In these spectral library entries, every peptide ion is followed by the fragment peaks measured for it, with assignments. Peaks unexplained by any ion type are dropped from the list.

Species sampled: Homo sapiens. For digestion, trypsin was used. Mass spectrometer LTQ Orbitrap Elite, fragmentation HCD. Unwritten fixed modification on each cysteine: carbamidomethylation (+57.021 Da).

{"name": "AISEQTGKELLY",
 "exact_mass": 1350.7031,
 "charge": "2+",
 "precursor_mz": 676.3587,
 "ms2": [[101.071, 92, "imm Q"], [136.076, 278, "imm Y"], [157.133, 999, "a2"], [173.128, 80, "IS-CO internal"], [182.081, 507, "y1"], [185.128, 482, "b2"], [189.086, 103, "SE-CO internal"], [201.124, 64, "IS internal"], [217.082, 124, "SE internal"], [254.151, 88, "b3-H2O"], [272.161, 106, "b3"], [295.162, 113, "y2"], [345.142, 88, "SEQ internal"], [383.194, 110, "b4-H2O"], [722.416, 96, "y6"], [823.449, 108, "y7"], [926.459, 98, "b9-H2O"], [934.497, 70, "y8-NH3"], [944.468, 384, "b9"], [951.530, 59, "y8"], [1057.553, 365, "b10"], [1167.579, 141, "y10"], [1170.648, 57, "b11"]]}
Estimated confidence: very strong

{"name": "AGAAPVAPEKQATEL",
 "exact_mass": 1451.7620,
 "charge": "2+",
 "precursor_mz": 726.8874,
 "ms2": [[129.066, 146, "b2"], [141.102, 33, "AP-CO internal"], [169.098, 62, "AP internal"], [169.134, 328, "PV-CO internal"], [197.128, 291, "PV internal"], [200.103, 999, "b3"], [227.103, 35, "PE internal"], [231.097, 70, "TE internal"], [243.144, 176, "a4"], [268.165, 308, "APV internal"], [271.140, 251, "b4"], [297.154, 58, "GAAP internal"], [339.202, 56, "AAPV internal"], [340.200, 46, "a5"], [355.199, 126, "PEK internal"], [362.192, 32, "y3"], [368.192, 64, "b5"], [426.234, 64, "APEK internal"], [439.267, 31, "a6"], [458.246, 33, "y8²⁺"], [467.261, 105, "b6"], [483.253, 74, "PEKQ internal"], [493.765, 31, "y9²⁺"], [538.296, 82, "b7"], [554.293, 140, "PEKQA internal"], [561.293, 37, "y5"], [591.819, 101, "y11²⁺"], [622.359, 62, "PVAPEK internal"], [655.341, 100, "PEKQAT internal"], [689.380, 87, "y6"], [897.467, 74, "y8-H2O"], [915.479, 570, "y8"], [968.512, 50, "y9-H2O"], [986.516, 382, "y9"], [1085.585, 55, "y10"], [1182.636, 439, "y11"]]}
Estimated confidence: very strong